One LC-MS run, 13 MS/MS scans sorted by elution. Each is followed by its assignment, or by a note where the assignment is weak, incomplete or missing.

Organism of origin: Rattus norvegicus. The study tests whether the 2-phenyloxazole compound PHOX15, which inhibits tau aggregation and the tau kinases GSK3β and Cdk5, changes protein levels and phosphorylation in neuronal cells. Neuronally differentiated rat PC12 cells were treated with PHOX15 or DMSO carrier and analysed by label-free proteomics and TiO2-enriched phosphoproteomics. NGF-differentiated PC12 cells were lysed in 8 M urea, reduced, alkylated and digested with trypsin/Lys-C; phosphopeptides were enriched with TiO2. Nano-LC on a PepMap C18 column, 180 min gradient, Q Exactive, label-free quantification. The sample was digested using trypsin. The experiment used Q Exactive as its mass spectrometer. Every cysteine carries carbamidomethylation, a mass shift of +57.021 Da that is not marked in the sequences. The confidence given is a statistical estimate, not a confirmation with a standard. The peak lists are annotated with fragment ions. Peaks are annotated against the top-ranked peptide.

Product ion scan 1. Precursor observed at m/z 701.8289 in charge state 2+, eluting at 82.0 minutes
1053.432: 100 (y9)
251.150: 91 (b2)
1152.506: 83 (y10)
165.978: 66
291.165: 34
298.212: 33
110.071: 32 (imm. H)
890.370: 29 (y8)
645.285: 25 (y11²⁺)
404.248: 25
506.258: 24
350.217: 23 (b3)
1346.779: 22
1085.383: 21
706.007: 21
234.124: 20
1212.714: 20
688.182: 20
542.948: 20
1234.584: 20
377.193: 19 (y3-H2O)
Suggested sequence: IHVYGYSMGYGR [probable]

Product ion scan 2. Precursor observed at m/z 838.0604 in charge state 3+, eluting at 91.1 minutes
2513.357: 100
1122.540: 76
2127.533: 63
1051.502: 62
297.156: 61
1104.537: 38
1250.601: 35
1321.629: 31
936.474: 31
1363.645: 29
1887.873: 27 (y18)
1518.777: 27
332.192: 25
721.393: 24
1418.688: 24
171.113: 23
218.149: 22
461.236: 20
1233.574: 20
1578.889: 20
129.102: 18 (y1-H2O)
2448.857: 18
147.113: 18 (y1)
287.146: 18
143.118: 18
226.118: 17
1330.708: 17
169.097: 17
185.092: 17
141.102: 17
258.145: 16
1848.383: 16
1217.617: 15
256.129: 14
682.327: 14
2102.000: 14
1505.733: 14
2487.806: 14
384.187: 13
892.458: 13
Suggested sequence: (pyro)-QNAISQPASGNTFSHHSMVSMLGK [uncertain] or RTHTGEKPFECSDCGKAFAWK [outside chance]
The fragments do not clearly separate these candidates.
Apparently also in the isolation window: GLSPAQADSQFLENAK, 2+, precursor 838.42. Ions: 171.113 [b2]; 218.149 [y2]; 258.145 [b3]; 332.192 [y3]; 461.236 [y4]; 721.393 [y6]; 936.474 [y8]; 1051.502 [y9]; 1122.540 [y10]; 1250.601 [y11]; 1418.688 [y13]; 1505.733 [y14]

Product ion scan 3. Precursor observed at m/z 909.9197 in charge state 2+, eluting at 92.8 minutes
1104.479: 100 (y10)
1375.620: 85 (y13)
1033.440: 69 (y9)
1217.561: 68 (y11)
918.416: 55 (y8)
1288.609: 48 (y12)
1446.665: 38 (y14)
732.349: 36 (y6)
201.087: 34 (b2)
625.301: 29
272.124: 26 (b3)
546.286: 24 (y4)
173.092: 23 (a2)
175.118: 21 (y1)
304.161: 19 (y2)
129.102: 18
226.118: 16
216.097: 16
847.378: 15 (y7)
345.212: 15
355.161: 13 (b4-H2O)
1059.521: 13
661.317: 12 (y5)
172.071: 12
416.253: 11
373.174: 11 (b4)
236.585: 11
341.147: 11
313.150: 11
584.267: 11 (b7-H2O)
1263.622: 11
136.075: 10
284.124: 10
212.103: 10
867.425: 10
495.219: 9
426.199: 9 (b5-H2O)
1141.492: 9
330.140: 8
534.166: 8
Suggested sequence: AEATASALADADADLEER [secure]

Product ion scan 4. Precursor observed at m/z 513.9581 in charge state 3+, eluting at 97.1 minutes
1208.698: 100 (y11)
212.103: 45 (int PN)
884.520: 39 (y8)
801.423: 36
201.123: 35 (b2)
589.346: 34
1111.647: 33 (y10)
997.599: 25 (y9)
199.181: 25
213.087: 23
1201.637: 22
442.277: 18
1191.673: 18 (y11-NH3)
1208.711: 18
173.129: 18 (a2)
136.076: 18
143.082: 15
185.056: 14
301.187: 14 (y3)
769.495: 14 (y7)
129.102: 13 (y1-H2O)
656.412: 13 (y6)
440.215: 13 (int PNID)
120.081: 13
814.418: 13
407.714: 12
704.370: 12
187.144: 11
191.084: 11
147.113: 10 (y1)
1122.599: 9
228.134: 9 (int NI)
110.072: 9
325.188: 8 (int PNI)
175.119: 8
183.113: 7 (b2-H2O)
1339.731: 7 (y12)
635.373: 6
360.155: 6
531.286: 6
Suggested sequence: ISMPNIDLNLKGPK [secure]

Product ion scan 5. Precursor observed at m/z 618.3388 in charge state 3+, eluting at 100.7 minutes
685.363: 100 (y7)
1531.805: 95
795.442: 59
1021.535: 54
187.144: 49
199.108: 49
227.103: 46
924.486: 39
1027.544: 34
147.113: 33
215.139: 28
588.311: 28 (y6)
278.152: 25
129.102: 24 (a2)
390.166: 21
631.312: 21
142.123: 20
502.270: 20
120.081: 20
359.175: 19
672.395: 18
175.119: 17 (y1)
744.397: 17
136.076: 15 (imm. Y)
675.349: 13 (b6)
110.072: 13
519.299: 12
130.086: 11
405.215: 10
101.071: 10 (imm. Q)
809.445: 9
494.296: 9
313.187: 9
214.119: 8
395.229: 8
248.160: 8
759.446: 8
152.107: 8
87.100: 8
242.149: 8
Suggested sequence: VGINYQPPTVVPGGDLAR [uncertain]

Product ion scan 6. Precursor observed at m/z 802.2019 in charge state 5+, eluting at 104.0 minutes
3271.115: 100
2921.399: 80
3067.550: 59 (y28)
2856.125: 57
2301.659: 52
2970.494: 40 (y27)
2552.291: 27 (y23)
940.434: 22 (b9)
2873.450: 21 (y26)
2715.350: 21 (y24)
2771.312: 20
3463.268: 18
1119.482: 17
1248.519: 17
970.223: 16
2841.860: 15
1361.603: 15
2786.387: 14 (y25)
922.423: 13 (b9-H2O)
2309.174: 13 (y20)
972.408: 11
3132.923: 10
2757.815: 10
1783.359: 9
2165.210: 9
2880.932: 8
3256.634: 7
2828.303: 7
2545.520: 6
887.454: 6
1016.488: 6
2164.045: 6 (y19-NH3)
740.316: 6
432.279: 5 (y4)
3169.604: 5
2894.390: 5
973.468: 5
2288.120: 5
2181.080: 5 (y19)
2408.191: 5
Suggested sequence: LSLEGDHSTPPSAYGSVKPYTNFDAERDALNIETAIK [probable]

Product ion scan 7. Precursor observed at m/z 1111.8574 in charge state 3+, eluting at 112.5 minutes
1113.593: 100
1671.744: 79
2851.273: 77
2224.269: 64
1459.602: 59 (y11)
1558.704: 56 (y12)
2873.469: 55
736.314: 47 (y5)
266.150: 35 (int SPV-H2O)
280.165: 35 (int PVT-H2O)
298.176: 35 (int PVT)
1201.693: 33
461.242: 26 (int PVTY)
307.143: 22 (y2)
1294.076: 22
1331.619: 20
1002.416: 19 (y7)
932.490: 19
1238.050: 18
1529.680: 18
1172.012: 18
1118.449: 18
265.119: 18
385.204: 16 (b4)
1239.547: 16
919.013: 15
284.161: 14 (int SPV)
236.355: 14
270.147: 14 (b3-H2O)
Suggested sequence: LSSPVTYIDQTDDNIIVETLNHEHYECK [uncertain]

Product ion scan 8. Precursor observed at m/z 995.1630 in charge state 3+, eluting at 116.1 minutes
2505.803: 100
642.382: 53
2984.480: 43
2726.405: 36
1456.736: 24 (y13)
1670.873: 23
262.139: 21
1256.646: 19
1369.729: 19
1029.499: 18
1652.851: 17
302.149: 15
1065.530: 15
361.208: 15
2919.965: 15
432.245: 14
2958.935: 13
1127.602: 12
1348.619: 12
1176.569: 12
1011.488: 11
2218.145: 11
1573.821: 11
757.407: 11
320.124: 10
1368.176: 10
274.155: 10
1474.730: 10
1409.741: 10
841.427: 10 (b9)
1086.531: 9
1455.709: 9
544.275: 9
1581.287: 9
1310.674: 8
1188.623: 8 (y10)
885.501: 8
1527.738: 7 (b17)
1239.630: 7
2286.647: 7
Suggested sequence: EREAAAAAAAAAVASSEPGNPLEAVVFEER [uncertain]

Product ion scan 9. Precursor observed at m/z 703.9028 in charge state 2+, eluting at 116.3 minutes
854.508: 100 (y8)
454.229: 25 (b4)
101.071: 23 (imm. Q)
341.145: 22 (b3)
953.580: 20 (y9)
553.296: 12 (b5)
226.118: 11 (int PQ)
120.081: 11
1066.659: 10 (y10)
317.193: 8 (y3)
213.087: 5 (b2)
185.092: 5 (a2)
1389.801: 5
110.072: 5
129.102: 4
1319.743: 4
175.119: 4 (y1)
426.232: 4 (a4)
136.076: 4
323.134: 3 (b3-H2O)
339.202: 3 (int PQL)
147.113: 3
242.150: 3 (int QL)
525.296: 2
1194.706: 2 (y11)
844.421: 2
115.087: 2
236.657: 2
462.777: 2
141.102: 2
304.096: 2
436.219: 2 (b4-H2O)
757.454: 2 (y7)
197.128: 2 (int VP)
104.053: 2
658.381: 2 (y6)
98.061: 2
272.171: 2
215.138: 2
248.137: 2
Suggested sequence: DPQLVPVLIDAAR [secure]

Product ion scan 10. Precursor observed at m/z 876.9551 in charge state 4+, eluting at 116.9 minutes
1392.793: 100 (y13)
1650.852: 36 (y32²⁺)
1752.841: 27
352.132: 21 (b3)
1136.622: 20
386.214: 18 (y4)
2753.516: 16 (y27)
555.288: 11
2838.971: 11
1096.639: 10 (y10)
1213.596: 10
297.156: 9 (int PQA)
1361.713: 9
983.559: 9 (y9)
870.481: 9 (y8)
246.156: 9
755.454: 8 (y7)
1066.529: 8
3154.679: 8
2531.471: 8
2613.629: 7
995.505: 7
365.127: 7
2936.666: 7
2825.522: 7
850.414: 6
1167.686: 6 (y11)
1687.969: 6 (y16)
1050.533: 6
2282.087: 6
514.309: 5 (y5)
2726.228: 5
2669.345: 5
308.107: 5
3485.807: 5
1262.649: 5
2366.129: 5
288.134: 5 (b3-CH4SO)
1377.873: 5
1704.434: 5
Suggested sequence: M(ox)GFAEEAPYDAIHVGAAAPVVPQALIDQLKPGGR [probable]

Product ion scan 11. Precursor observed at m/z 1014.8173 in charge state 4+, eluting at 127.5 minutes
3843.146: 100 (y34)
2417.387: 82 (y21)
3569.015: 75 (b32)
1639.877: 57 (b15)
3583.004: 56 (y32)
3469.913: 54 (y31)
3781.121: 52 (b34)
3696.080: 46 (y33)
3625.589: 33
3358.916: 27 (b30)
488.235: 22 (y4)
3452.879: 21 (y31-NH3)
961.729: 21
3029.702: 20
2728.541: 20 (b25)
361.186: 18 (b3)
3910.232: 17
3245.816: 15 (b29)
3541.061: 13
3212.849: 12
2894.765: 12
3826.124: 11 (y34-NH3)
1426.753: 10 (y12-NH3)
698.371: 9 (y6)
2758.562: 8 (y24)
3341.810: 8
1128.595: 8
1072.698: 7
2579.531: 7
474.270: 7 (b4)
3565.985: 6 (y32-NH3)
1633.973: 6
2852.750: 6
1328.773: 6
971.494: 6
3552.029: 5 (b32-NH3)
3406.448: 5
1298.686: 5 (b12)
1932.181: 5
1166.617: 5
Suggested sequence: NVFIIGATNRPDIIDPAILRPGRLDQLIYIPLPDEK [probable]

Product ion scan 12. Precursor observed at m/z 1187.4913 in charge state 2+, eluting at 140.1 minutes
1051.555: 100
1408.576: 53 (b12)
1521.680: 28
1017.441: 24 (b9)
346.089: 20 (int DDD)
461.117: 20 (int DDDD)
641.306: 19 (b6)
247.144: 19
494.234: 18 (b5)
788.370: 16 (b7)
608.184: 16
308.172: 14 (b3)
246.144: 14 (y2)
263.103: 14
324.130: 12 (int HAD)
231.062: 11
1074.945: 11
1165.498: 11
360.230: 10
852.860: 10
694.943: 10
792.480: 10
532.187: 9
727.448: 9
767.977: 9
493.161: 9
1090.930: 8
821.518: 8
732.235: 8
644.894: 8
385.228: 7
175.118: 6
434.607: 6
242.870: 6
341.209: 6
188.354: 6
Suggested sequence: AVHADFFNDFEDLFDDDDVQ [probable]

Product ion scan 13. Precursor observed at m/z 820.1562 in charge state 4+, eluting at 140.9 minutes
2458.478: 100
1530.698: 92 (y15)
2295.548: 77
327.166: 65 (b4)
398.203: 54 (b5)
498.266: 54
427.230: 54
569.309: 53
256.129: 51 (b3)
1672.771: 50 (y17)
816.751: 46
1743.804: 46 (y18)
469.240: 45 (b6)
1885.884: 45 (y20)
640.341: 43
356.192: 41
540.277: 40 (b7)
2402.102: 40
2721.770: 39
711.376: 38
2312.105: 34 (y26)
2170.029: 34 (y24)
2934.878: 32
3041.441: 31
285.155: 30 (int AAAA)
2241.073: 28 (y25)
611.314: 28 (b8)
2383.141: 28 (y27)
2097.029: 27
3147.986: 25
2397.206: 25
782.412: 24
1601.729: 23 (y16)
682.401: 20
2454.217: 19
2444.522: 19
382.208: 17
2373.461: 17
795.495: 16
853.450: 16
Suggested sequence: (ac)-AAAAAAAAAAAAAAAAAAAAAAAAPSGGGGGEEERLEEK [probable]